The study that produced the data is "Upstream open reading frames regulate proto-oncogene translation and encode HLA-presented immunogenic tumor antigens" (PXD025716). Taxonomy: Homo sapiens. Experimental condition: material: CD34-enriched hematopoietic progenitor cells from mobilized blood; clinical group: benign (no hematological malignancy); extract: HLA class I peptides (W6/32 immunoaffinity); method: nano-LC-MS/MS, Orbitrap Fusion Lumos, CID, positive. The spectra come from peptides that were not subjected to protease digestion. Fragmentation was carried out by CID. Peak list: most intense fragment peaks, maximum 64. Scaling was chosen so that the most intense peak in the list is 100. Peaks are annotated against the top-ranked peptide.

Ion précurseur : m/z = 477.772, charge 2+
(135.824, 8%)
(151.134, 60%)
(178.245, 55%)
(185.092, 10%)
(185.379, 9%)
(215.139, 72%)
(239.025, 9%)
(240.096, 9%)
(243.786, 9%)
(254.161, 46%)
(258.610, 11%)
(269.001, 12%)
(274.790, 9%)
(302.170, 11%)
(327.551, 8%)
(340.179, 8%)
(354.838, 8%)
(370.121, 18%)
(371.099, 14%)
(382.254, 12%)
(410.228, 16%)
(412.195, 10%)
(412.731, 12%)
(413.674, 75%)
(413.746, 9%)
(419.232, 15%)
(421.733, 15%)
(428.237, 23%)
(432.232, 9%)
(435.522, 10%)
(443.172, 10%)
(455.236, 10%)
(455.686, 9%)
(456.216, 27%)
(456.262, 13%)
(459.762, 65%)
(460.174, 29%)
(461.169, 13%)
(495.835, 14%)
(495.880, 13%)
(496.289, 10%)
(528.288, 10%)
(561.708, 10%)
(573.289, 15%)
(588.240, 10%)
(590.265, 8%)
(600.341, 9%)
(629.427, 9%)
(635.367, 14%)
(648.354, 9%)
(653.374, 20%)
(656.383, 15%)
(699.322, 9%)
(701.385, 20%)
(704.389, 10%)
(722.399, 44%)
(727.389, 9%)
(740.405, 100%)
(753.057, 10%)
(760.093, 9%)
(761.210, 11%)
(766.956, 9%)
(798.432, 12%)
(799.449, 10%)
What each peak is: y2 +PV = 215.14, y3 +S = 302.17, y6 +PSS = 573.29, y7 +K = 701.39, y8 +P = 798.43, b2 +RP = 254.16, b3 +K = 382.25, b6 +PSS = 653.37, b7 +S = 740.41, b8^2 +P = 419.23, b6-18 = 635.37, b7-18 = 722.40, b8-18^2 = 410.23
Best candidate: RPKPSSSPV 0.99
PTMs: none; Elemental formula: C41H71N13O13; Bond coverage: 6 of 8; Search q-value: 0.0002; Source protein: Poly(rC)-binding protein 2 (PCBP2, Q15366); Residues: 183-191; Taxon: Homo sapiens; Observed mass: 953.529 Da; Stretches of unproven order: P4-S6